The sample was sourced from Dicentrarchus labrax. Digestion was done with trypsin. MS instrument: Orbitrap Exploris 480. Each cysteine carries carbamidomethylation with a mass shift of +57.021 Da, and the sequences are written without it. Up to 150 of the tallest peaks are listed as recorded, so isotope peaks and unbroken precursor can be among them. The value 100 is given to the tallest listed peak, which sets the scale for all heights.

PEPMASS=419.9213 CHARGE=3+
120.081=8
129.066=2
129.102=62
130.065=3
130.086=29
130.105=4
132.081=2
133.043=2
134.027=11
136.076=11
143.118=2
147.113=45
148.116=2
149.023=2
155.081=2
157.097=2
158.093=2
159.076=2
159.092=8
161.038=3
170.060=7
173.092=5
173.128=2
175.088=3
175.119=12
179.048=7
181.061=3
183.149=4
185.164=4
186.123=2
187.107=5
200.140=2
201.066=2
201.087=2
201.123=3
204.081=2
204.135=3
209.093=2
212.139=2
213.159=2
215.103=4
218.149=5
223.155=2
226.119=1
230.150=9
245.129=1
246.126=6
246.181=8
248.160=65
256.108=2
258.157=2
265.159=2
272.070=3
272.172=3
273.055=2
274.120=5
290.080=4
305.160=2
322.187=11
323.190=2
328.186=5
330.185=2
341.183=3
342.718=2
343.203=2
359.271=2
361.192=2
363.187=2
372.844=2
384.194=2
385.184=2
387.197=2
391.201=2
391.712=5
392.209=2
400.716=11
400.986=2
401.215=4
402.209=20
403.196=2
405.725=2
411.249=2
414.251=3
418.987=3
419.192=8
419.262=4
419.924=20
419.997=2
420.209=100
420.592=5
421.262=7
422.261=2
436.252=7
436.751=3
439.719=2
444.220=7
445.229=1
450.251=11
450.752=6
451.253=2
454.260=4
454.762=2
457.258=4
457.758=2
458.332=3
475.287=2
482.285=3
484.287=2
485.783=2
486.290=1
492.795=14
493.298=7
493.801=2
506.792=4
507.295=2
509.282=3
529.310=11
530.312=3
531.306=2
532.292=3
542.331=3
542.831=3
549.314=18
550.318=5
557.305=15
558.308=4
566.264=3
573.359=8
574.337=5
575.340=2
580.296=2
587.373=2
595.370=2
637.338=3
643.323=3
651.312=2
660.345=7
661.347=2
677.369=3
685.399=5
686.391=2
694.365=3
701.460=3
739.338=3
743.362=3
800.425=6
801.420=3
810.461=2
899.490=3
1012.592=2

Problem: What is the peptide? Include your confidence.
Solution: TREGLKDVLVK
Assignment confidence: 99%

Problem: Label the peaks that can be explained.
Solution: [(129.102, "y1-H2O"), (130.086, "y1-NH3"), (130.105, "y1-H2O isotope"), (147.113, "y1"), (148.116, "y1 isotope"), (246.181, "y2"), (258.157, "b2"), (328.186, "int DVL"), (342.718, "y6-NH3 2+"), (343.203, "b6 2+"), (387.197, "b3"), (391.712, "b7-H2O 2+"), (400.716, "b7 2+"), (401.215, "b7 2+ isotope"), (414.251, "precursor-NH3 3+"), (419.924, "precursor 3+"), (444.220, "b4"), (450.251, "b8 2+"), (450.752, "b8 2+ isotope"), (451.253, "b8 2+ 2nd isotope"), (458.332, "y4"), (506.792, "b9 2+"), (507.295, "b9 2+ isotope"), (529.310, "a5"), (530.312, "a5 isotope"), (557.305, "b5"), (558.308, "b5 isotope"), (573.359, "y5"), (685.399, "b6"), (701.460, "y6"), (800.425, "b7"), (899.490, "b8")]

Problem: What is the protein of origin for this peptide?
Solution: Complement component 5 (A0A8P4K0Z8), residues 957 to 967 (not unique: other genes encoding it, 2).

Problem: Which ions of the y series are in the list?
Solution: y1, y2, y4, y5 and y6.

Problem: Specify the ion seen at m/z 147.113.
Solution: m/z 147.113 is labelled y1, which refers to the last residue (K), charge 1+.